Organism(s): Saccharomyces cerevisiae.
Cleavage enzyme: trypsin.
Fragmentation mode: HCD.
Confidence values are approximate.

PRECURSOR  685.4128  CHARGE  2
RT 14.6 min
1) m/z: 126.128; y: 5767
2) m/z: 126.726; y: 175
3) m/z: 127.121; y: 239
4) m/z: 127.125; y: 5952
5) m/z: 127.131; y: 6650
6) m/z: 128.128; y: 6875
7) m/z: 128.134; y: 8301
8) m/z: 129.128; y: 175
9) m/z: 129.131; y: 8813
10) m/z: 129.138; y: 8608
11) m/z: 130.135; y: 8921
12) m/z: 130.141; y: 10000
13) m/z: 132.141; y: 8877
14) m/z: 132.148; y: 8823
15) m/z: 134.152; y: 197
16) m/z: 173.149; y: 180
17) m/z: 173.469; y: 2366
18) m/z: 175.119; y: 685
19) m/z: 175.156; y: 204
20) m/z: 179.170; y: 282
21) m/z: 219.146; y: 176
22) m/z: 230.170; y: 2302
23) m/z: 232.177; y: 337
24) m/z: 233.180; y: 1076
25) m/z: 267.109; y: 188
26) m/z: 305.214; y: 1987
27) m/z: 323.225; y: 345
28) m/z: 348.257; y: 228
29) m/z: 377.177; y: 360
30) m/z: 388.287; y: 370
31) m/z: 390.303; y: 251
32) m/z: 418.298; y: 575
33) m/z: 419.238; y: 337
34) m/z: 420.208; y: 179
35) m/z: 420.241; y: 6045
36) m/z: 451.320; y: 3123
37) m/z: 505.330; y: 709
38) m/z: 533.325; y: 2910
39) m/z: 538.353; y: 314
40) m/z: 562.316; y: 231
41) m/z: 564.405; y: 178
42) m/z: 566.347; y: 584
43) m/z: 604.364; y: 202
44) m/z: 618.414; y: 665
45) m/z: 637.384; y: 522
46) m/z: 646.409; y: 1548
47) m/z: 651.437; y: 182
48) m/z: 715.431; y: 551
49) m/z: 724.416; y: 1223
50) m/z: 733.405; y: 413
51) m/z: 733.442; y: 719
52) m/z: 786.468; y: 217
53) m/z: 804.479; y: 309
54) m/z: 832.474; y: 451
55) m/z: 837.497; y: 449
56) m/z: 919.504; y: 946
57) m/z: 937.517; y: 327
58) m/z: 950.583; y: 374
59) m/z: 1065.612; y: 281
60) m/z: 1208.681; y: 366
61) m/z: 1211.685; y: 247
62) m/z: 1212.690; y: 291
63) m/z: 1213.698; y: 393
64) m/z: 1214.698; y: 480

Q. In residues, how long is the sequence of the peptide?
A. It has 7 residues.

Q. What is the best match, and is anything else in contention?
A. [+304.2054]-DLLSADK[+304.2054]
Assignment confidence: very strong
Next best: none in contention

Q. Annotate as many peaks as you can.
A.
intact tag: 305.214
b1: 420.241
y1: 451.320
a2: 505.330
b2: 533.325
y2: 566.347
a3: 618.414
y3: 637.384
b3: 646.409
b4-H2O: 715.431
y4: 724.416
b4: 733.442
b5-H2O: 786.468
b5: 804.479
y5: 837.497
b6: 919.504
y6: 950.583